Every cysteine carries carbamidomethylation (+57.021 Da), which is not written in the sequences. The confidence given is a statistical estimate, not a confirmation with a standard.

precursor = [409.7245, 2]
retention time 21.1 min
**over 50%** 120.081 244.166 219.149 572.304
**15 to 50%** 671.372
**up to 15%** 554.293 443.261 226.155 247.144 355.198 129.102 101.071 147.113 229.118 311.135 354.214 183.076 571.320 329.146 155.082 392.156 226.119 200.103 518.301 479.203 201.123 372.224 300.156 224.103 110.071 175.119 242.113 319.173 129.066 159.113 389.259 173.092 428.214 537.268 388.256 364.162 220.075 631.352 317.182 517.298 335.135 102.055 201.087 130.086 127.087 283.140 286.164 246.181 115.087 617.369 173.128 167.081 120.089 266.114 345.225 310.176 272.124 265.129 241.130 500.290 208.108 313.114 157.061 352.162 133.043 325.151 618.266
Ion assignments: imm Q = 101.07, imm E = 102.06, imm F = 120.08, y(1)-H2O = 129.10, y(1)-NH3 = 130.09, y(1) = 147.11, internal-EA-CO = 173.09, internal-EA-H2O = 183.08, internal-AQ = 200.10, internal-EA = 201.09, internal-VE-CO = 201.12, a(2) = 219.15, internal-QP = 226.12, y(2)-H2O = 226.16, internal-VE = 229.12, y(2) = 244.17, b(2) = 247.14, internal-VEA = 300.16, internal-EAQ-H2O = 311.14, internal-EAQ = 329.15, y(3)-H2O = 354.21, y(3)-NH3 = 355.20, y(3) = 372.22, internal-VEAQ = 428.21, y(4) = 443.26, y(5)-H2O = 554.29, y(5) = 572.30, y(6) = 671.37
Best hit: FVEAQPK
Reliability: 0.99
Theoretical neutral mass: 817.4334 Da
Matched intensity: 85%
From protein: Serum amyloid P-component (APCS, P02743)
Position in protein: 143-149
Stretches of unproven order: none

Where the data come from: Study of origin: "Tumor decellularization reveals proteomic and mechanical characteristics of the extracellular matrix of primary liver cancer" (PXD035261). In terms of species, the sample is from Homo sapiens. Peptides were generated by digestion with trypsin. The spectra come from Orbitrap Fusion Lumos, and fragmentation was by HCD.